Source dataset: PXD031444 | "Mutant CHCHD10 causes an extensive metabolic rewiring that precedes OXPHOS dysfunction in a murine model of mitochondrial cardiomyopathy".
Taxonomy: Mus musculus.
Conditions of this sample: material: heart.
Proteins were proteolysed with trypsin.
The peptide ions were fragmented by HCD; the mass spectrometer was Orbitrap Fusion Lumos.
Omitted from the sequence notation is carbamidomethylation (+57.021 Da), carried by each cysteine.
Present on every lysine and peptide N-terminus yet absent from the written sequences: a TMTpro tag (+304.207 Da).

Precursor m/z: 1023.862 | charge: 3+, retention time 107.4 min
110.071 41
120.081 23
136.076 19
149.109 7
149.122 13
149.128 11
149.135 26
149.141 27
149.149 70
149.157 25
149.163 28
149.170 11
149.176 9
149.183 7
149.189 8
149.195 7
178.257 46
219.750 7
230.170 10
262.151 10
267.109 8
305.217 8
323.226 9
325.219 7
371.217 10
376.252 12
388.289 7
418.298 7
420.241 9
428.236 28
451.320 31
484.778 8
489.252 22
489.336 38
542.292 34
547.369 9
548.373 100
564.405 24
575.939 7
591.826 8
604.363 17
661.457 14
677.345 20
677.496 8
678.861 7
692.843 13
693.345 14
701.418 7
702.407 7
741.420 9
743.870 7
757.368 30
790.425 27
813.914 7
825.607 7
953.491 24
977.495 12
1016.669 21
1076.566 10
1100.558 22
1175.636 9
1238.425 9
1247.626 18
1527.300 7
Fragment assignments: 548.37 y2; 110.07 imm. H; 451.32 y1; 757.37 b9²⁺; 790.43 b4; 953.49 b5; 120.08 imm. F; 1100.56 b6; 677.35 b3; 136.08 imm. Y; 1247.63 b7; 661.46 y3; 693.35 b8²⁺ 13C; 692.84 b8²⁺; 420.24 b1; 305.22 whole tag; 813.91 b10²⁺
Peptide candidates: {"DQELYFFHELSPGSCFFLPK": "very strong, 99%"}
Matched intensity: 38% | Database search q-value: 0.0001 | Protein: Threonine--tRNA ligase 1, cytoplasmic (Tars1, Q9D0R2) | Position in protein: 328-347